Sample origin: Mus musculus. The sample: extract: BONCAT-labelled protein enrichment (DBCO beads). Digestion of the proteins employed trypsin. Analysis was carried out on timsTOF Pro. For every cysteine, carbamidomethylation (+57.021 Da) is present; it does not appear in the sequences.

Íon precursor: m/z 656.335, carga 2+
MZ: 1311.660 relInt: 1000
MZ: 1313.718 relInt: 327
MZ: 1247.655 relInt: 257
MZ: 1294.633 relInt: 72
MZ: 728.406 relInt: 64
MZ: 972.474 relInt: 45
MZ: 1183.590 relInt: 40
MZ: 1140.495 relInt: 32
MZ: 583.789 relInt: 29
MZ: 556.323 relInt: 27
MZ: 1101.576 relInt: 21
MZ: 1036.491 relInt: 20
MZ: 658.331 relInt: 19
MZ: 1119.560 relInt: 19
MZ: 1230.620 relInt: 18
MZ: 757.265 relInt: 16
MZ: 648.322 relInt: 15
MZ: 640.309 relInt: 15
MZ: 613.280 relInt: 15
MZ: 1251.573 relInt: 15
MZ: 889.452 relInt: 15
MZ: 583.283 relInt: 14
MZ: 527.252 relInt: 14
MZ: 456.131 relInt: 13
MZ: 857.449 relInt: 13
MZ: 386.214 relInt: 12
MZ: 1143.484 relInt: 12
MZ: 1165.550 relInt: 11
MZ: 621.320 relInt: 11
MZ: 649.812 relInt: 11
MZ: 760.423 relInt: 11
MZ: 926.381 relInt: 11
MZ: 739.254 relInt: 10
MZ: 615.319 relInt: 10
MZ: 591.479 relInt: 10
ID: KFM(ox)EENEKLK
How sure: probable
Mods: oxidation on M3 | Calculated mass: 1310.6540 Da | Explained intensity: 50% | Organism: Mus musculus | Observed mass: 1310.655 Da | Stretches of unproven order: E5-L9
Fragment matches:
precursor	1311.66
y9	1183.59
y8	1036.49
y9-CH4SO	1119.56
y7	889.45
b9^2+	583.28
b9	1165.55
y6	760.42